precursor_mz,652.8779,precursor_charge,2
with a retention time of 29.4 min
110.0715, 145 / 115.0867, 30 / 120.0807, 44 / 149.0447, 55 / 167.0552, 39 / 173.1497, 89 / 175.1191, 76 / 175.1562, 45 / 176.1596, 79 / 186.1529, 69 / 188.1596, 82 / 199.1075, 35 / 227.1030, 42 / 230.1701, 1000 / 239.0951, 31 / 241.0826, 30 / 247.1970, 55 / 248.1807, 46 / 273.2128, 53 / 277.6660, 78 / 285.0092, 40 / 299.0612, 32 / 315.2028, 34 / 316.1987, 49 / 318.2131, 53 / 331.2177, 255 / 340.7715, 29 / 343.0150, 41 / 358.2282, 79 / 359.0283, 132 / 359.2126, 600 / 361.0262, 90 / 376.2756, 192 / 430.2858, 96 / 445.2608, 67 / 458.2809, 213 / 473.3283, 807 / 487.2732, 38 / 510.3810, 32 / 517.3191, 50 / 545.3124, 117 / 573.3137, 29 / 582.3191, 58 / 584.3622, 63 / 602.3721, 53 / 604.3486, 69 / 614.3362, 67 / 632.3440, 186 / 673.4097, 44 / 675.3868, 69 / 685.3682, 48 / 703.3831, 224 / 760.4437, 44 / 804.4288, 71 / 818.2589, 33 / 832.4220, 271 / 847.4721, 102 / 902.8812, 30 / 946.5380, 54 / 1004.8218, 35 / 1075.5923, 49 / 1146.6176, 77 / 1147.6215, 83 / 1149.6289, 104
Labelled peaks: 376.2756 y1, 473.3283 y2, 602.3721 y3, 673.4097 y4, 760.4437 y5, 847.4721 y6, 946.5380 y7, 359.2126 b1, 458.2809 b2, 545.3124 b3, 632.3440 b4, 703.3831 b5, 832.4220 b6, 584.3622 y3-H2O, 614.3362 b4-H2O, 685.3682 b5-H2O, 331.2177 a1, 430.2858 a2, 517.3191 a3, 604.3486 a4, 675.3868 a5, 804.4288 a6, 199.1075 internal EP-CO, 227.1030 internal EP, 230.1701 intact tag
Rank 1: [+229.1629]-EVSSAEPK[+229.1629]
Confidence: confident
Chemical formula: C51[13C]8H99N11[15N]2O19
Monoisotopic mass: 1303.7389 Da
Error: +1.8 ppm
Intensity explained: 68%
Cleavages seen: 7 of 7
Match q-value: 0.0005
Species: Pisum sativum
Precursor neutral mass: 1303.741 Da
Order not fixed by the main ion series: none

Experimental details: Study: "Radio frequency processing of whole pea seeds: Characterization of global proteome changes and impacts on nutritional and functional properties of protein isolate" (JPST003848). The sample comes from Lathyrus oleraceus subsp. oleraceus. The sample: material: seed protein isolate. Peptides were generated by digestion with trypsin. Instrument and fragmentation method: Q Exactive, HCD.